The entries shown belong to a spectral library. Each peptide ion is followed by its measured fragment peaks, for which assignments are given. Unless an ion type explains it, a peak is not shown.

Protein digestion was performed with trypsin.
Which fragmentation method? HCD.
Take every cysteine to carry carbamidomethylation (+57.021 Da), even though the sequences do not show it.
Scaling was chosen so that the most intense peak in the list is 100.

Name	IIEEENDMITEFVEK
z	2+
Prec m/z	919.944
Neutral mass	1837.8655
Peak m/z	int	Annotation
199.1807	100	a2+
227.1757	41	b2+
241.0826	12	int(EE-H2O)
243.1354	7	int(IE)
258.1452	7	y2-H2O+
259.0930	13	int(EE)
276.1558	9	y2+
356.2181	14	b3+
372.1788	10	int(IEE)
375.2225	8	y3+
474.2056	5	int(NDMI)
485.2628	9	b4+
522.2936	17	y4+
752.3839	37	y6+
865.4740	24	y7+
996.5099	19	y8+
1111.5377	18	y9+
1208.5399	6	y10-NH3+
1225.5836	20	y10+
1354.6201	16	y11+
1483.6538	16	y12+
1612.7004	19	y13+
1613.7157	23	y13+ M+1
Assignment confidence: 99%

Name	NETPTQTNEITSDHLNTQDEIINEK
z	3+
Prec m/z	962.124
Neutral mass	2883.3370
Peak m/z	int	Annotation
199.1081	11	int(TP)
216.0983	27	a2+
226.0822	25	b2-H2O+
227.0669	21	b2-NH3+
244.0934	100	b2+
276.1563	7	y2+
309.1558	9	int(PTQ-H2O)
327.1290	10	b3-H2O+
327.1681	8	int(PTQ)
328.1144	16	b3-NH3+
345.1415	41	b3+
373.1719	8	y3-NH3+
390.2000	34	y3+
428.2125	8	int(TPTQ)
503.2837	22	y4+
616.3713	8	y5+
671.3044	7	b6+
727.3710	6	y12++
745.4076	9	y6+
847.4095	14	y22+++
878.9268	8	y15++
881.0917	8	y23+++
935.4574	7	y16++
1057.0016	8	y18++
1057.5023	13	y18++ M+1
1089.5475	10	y9+
1099.0205	6	y19-NH3++
1107.5461	19	y19++
1163.0471	10	y20-NH3++
1203.5822	19	y10+
1262.1112	17	y22-NH3++
1270.6147	45	y22++
1316.6681	9	y11+
1321.1359	6	y23++
1321.6328	12	y23++ M+1
1453.7247	9	y12+
1568.7416	6	y13+
1655.7861	8	y14+
1756.8159	12	y15+
1869.9169	7	y16+
Assignment confidence: 99%